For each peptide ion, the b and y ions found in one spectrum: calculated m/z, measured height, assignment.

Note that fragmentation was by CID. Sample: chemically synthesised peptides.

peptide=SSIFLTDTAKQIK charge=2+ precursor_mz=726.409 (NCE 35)
1364.778=1 y12, 1305.705=18 b12, 1277.746=2 y11
1192.621=14 b11, 1164.662=28 y10, 1064.562=3 b10
1017.594=50 y9, 936.467=4 b9, 904.510=100 y8
865.430=3 b8, 803.462=37 y7, 764.383=4 b7
688.435=33 y6, 682.893=3 y12++, 653.356=1 b12++
649.356=4 b6, 639.377=20 y11++, 596.814=3 b11++
587.388=10 y5, 582.835=54 y10++, 548.308=6 b5
532.785=1 b10++, 516.350=9 y4, 509.301=10 y9++
452.759=5 y8++, 435.224=9 b4, 402.235=1 y7++
388.255=7 y3, 344.721=1 y6++, 288.155=6 b3
260.197=3 y2

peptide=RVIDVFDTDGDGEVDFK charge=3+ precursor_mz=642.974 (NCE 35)
1443.627=1 y13, 1419.639=1 b13, 1344.559=1 y12
1290.596=1 b12, 1233.575=1 b11, 1197.491=4 y11
1118.548=2 b10, 1082.464=6 y10, 1061.526=5 b9
981.416=27 y9, 946.499=11 b8, 890.905=100 b16++
885.907=10 y16++, 866.389=86 y8, 845.452=47 b7
836.373=11 y15++, 817.371=99 b15++, 809.368=42 y7
779.831=13 y14++, 759.857=89 b14++, 730.425=68 b6
722.317=13 y13++, 710.323=85 b13++, 694.341=67 y6
672.783=19 y12++, 645.802=1 b12++, 637.319=16 y5
617.291=92 b11++, 599.249=62 y11++, 583.356=85 b5
541.735=55 y10++, 531.267=68 b9++, 508.277=61 y4
491.212=14 y9++, 484.288=20 b4, 473.753=60 b8++
433.698=7 y8++, 423.229=17 b7++, 409.208=58 y3
405.187=3 y7++, 369.261=15 b3, 365.716=7 b6++
347.674=2 y6++, 319.163=2 y5++, 294.181=37 y2
292.182=4 b5++, 256.177=3 b2, 205.108=1 y3++
185.134=2 b3++

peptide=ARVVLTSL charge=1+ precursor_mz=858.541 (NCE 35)
787.504=11 y7, 727.446=100 b7, 640.414=35 b6
631.403=4 y6, 539.366=38 b5, 532.334=3 y5
433.266=4 y4, 426.282=19 b4, 327.214=13 b3
320.182=5 y3

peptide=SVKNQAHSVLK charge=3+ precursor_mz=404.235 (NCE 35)
951.501=1 b9, 896.495=3 y8, 852.432=1 b8
782.452=1 y7, 765.400=3 b7, 654.393=3 y6
628.341=3 b6, 583.356=12 y5, 562.333=3 y10++
557.304=3 b5, 532.796=14 b10++, 512.799=100 y9++
476.254=9 b9++, 448.751=12 y8++, 446.297=12 y4
429.246=1 b4, 426.720=4 b8++, 383.204=13 b7++
359.265=2 y3, 327.700=2 y6++, 315.203=1 b3
314.674=2 b6++, 292.182=9 y5++, 279.156=2 b5++
260.197=3 y2, 223.652=1 y4++, 215.126=1 b4++
187.108=9 b2, 180.136=1 y3++, 158.105=1 b3++
147.113=6 y1

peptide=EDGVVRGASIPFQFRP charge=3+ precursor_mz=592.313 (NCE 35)
1228.632=1 b12, 1119.595=1 y10, 1081.564=1 b11
991.536=1 y8, 984.511=21 b10, 904.504=1 y7
871.427=3 b9, 830.434=21 b15++, 823.444=1 y15++
791.420=79 y6, 784.395=1 b8, 765.931=17 y14++
752.383=1 b14++, 737.420=1 y13++, 713.358=1 b7
694.367=15 y5, 687.886=11 y12++, 678.849=2 b13++
656.336=1 b6, 638.352=3 y11++, 614.820=1 b12++
560.301=1 y10++, 547.299=12 y4, 541.285=4 b11++
531.790=1 y9++, 500.235=1 b5, 492.759=16 b10++
452.756=3 y7++, 436.217=1 b9++, 419.240=7 y3
401.167=1 b4, 396.214=100 y6++, 392.701=1 b8++
357.182=1 b7++, 347.687=4 y5++, 328.672=1 b6++
302.098=1 b3, 274.153=1 y4++, 272.172=2 y2
245.077=3 b2, 210.124=1 y3++

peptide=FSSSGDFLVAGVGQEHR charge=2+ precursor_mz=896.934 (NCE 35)
1645.793=1 y16, 1618.750=4 b16, 1558.761=1 y15
1481.691=2 b15, 1471.729=1 y14, 1384.697=3 y13
1352.648=1 b14, 1327.675=3 y12, 1224.589=1 b13
1212.648=23 y11, 1167.568=7 b12, 1068.500=4 b11
1065.580=22 y10, 1011.478=7 b10, 952.496=52 y9
940.441=9 b9, 853.427=100 y8, 841.373=8 b8
823.400=10 y16++, 782.390=63 y7, 779.884=12 y15++
736.368=6 y14++, 728.289=3 b7, 725.369=11 y6
692.852=5 y13++, 664.341=1 y12++, 626.300=45 y5
606.828=5 y11++, 581.220=6 b6, 569.279=4 y4
533.294=1 y10++, 476.752=2 y9++, 466.193=1 b5
441.220=4 y3, 427.217=1 y8++, 409.172=1 b4
322.140=1 b3, 312.178=6 y2

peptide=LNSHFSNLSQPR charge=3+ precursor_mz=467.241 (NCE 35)
1172.581=1 y10, 1128.543=1 b10, 1000.485=1 b9
948.490=1 y8, 913.453=4 b8, 801.421=6 y7
800.369=12 b7, 714.389=4 y6, 686.326=4 b6
643.815=35 y11++, 613.302=2 b11++, 600.346=17 y5
599.294=4 b5, 586.794=49 y10++, 564.775=4 b10++
543.278=3 y9++, 500.746=12 b9++, 487.262=100 y4
474.749=4 y8++, 452.225=10 b4, 401.214=11 y7++
400.688=42 b7++, 400.230=42 y3, 357.698=3 y6++
343.666=3 b6++, 315.166=2 b3, 300.677=6 y5++
272.172=24 y2, 244.135=8 y4++, 228.134=9 b2
200.619=3 y3++, 175.119=5 y1, 136.589=1 y2++